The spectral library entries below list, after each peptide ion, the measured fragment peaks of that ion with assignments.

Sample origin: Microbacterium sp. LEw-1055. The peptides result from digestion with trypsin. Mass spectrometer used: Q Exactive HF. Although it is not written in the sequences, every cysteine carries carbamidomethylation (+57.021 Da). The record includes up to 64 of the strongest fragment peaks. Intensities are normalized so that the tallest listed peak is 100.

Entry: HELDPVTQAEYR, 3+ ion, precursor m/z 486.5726
<pre>
110.07 (40) [imm H]
136.08 (22) [imm Y]
158.09 (22) [y1-17]
175.12 (100) [y1]
213.06 (39)
213.08 (23)
215.78 (26)
267.11 (37) [b2]
338.18 (31) [y2]
495.22 (80) [b4]
592.27 (24) [b5]
767.36 (27) [y6]
</pre>
Estimated confidence: 99%

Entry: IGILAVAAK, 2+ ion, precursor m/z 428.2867
<pre>
69.07 (3)
70.07 (8)
72.08 (7) [imm V]
84.08 (14) [imm K-17]
86.10 (100) [imm L/I]
91.06 (2)
98.98 (4)
129.10 (9) [y1-18]
143.12 (4) [a2]
147.11 (9) [y1]
167.06 (3)
171.11 (7) [b2]
213.20 (7)
218.15 (2) [y2]
233.67 (2)
284.20 (4) [b3]
289.19 (9) [y3]
359.03 (9)
388.25 (2) [y4]
459.29 (3) [y5]
742.48 (2) [y8]
</pre>
Estimated confidence: 99%